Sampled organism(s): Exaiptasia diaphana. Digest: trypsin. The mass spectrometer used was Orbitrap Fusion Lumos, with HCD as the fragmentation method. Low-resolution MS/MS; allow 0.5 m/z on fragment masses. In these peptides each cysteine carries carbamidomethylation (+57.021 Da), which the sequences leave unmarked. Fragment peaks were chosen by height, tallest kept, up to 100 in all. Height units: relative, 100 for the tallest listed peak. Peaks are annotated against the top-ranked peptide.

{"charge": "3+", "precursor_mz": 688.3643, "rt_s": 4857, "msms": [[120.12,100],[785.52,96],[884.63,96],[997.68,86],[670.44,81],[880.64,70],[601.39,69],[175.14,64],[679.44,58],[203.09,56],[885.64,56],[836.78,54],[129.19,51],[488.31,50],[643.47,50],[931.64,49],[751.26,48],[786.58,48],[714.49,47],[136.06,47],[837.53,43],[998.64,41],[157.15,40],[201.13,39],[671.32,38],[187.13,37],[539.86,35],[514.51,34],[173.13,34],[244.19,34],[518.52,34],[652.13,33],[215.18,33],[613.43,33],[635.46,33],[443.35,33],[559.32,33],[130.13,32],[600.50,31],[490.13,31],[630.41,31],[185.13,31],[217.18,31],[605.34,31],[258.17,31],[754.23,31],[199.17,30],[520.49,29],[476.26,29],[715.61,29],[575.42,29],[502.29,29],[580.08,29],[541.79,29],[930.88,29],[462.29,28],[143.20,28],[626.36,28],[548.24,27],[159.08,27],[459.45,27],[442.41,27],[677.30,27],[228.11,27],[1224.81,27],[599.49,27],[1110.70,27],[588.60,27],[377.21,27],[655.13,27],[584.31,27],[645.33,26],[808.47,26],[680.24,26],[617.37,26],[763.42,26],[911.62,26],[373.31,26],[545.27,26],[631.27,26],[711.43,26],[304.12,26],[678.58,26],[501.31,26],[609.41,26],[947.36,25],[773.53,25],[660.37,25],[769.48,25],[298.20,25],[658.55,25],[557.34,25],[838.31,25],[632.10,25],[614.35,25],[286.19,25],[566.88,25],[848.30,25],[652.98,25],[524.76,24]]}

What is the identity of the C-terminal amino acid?
Arginine, symbol R.

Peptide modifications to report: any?
No reportable modification.

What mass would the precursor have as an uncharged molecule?
2062.071 Da; that is (m/z − 1.00728) times 3.

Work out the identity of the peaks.
y4	488.31
y5	601.39
y6	714.49
y7	785.52
y8	884.63
y9	997.68
y10	1110.70
y11	1224.81
y12++	677.30
y13++	751.26
y13+++	501.31
y14++	808.47
y16++	880.64
b2	203.09
b3	304.12
y1-H2O	157.15
b6-H2O	545.27
b10-H2O++	524.76
y1 or a2	175.14
y2-NH3 or b3-H2O	286.19
imm F	120.12
y7 isotope	786.58
y8 isotope	885.64
y9 isotope	998.64

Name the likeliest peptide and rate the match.
SDTSGDFENLLVALLQGKR, probability 99%

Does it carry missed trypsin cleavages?
1 missed: after K18.

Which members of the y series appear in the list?
y4, y5, y6, y7, y8, y9, y10, y11, y12, y13, y14 and y16.

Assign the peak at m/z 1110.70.
The m/z 1110.70 peak is y10, meaning the last 10 residues (LLVALLQGKR), charge 1+.